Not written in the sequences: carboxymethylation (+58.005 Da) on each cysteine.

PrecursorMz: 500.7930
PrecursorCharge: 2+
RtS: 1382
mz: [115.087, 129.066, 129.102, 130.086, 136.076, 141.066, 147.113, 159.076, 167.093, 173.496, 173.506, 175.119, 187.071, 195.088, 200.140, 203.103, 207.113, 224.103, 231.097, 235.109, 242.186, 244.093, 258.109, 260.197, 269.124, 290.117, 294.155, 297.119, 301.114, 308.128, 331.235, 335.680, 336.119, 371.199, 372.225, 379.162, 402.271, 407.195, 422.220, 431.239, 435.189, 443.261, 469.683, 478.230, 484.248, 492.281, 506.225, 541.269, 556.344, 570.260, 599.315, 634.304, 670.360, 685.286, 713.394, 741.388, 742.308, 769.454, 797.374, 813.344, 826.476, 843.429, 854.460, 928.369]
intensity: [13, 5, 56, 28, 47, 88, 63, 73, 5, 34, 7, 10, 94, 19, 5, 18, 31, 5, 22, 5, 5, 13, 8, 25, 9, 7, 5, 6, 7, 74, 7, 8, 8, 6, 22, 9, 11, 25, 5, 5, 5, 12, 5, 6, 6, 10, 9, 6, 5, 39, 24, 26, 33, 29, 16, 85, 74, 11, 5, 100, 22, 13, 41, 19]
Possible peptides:
* RAELEAALK (0.98)
PTMs: none | Elemental formula: C43H77N13O14 | Calculated monoisotopic mass: 999.5713 Da | Explained intensity: 23% | Bonds covered: 4 of 8 | Residues whose order the peaks leave open: R1-E5
Peak identities:
mz,ion
147.113,y1
260.197,y2
331.235,y3
402.271,y4
599.315,b5
335.680,b6^2+
741.388,b7
371.199,b7^2+
129.102,y1-18
130.086,y1-17
242.186,y2-18
713.394,a7
492.281,precursor-17^2+
Apparently also in the isolation window: ADAGDYVCK, 2+, precursor 500.21. Ions: b2 187.071, b3 258.109, y2 308.128, y3 407.195, y4 570.260, y5 685.286, y6 742.308, y7 813.344, y8 928.369

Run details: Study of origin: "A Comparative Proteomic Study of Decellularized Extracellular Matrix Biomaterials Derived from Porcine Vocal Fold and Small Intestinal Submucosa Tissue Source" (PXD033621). The biological source of the sample is Sus scrofa. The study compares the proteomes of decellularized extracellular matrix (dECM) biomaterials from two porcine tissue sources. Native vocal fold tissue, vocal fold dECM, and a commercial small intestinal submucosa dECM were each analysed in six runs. Recorded for this sample: material: vocal fold; treatment: decellularized. enzyme=trypsin. Recorded on Orbitrap Fusion.